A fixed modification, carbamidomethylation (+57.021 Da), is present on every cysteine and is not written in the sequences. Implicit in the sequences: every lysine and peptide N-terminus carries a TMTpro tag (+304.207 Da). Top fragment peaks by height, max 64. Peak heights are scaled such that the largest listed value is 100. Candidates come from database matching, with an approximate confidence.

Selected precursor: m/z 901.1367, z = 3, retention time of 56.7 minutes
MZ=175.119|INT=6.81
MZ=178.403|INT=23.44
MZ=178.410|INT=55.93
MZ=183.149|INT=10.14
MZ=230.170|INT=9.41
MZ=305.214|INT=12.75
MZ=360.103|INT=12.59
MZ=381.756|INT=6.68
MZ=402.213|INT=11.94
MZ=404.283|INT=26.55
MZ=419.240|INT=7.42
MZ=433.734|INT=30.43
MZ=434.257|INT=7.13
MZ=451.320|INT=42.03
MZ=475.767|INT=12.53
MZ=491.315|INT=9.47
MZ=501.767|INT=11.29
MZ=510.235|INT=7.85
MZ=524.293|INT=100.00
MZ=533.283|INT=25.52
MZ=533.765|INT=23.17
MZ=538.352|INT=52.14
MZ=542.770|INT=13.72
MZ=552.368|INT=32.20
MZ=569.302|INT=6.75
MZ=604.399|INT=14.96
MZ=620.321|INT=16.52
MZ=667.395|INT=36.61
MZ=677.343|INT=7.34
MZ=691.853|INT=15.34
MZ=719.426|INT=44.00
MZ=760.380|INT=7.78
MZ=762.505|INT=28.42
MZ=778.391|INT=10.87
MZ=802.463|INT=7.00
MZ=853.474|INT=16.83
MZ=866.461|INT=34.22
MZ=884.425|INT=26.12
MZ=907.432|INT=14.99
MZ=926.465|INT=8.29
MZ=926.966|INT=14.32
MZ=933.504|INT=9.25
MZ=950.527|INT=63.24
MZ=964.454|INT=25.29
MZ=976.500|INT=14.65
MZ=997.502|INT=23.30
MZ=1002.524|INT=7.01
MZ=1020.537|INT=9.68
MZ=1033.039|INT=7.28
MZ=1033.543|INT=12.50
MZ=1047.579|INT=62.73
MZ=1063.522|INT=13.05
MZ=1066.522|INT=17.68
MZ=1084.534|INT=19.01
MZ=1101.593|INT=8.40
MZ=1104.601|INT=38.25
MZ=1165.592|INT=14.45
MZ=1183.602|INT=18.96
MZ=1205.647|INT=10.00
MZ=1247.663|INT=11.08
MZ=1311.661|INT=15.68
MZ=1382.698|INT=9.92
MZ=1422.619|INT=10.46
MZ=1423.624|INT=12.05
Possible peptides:
* VSLDM(ox)MSVQANTGPPWESK (confident)
Mass error: +5.0 ppm
Cleavages seen: 18 of 18
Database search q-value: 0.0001
Source protein: Protein O-glucosyltransferase 2 (POGLUT2, Q6UW63)
Residues: 283-301
Organism: Homo sapiens
Measured neutral mass: 2700.388 Da
Identified fragments:
| m/z | ion |
|---|---|
| 524.293 | y6 2+ |
| 950.527 | y5 |
| 1047.579 | y6 |
| 538.352 | y2 |
| 719.426 | b4 |
| 451.320 | y1 |
| 1104.601 | y7 |
| 667.395 | y3 |
| 866.461 | b5 |
| 404.283 | b1 |
| 997.502 | b6 |
| 1084.534 | b7 |
| 1183.602 | b8 |
| 1066.522 | b7-H2O |
| 853.474 | y4 |
| 1311.661 | b9 |
| 604.399 | b3 |
| 1165.592 | b8-H2O |
| 305.214 | intact tag |
| 475.767 | y5 2+ |
| 1247.663 | b9-CH4SO |
| 1205.647 | y8 |
| 1382.698 | b10 |
| 1020.537 | b7-CH4SO |
| 491.315 | b2 |
| 933.504 | y5-NH3 |
| 510.235 | int PPWE |
| 802.463 | b5-CH4SO |

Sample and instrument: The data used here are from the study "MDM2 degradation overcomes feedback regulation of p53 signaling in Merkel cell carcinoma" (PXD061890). The sample was taken from Homo sapiens. The proteins underwent trypsin digestion. Instrument used: Orbitrap Fusion Lumos. Fragmentation used: HCD.